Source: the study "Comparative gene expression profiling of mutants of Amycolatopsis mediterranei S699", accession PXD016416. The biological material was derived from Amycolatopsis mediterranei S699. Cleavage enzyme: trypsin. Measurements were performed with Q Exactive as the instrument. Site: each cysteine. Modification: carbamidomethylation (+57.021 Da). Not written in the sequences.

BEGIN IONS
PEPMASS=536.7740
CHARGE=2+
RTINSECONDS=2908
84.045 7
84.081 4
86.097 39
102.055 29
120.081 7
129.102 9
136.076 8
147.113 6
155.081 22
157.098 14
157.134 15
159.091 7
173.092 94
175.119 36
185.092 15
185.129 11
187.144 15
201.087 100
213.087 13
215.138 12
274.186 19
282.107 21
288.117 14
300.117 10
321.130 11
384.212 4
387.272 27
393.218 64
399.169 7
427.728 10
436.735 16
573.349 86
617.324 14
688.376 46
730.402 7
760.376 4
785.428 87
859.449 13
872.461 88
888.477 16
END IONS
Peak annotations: y1 +R = 175.119, y2 +V = 274.186, y3 +L = 387.272, y4 +W = 573.349, y5 +D = 688.376, y6 +P = 785.428, y6^2 = 393.218, y7 +S = 872.461, y7^2 = 436.735, b2 +AE = 201.087, b3 +S = 288.117, y6-18^2 = 384.212, y7-18^2 = 427.728, a2 = 173.092, internal SP-28 = 157.098, internal SP = 185.092, internal PD = 213.087, internal SPD-18 = 282.107, internal SPD = 300.117, internal PDW = 399.169, immonium E-18 = 84.045, immonium L/I = 86.097, immonium E = 102.055, immonium W = 159.091
Best hit: AESPDWLVR (very high, 99%)
Molecular formula: C48H73N13O15
Calculated monoisotopic mass: 1071.5349 Da
Error: -1.4 ppm
Bond coverage: 7 of 8
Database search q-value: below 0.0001
Protein match: Uncharacterized protein (RAM_32785, A0A9R0UBT2)
Protein's organism: Amycolatopsis mediterranei
Residues the ladder does not order: A1-E2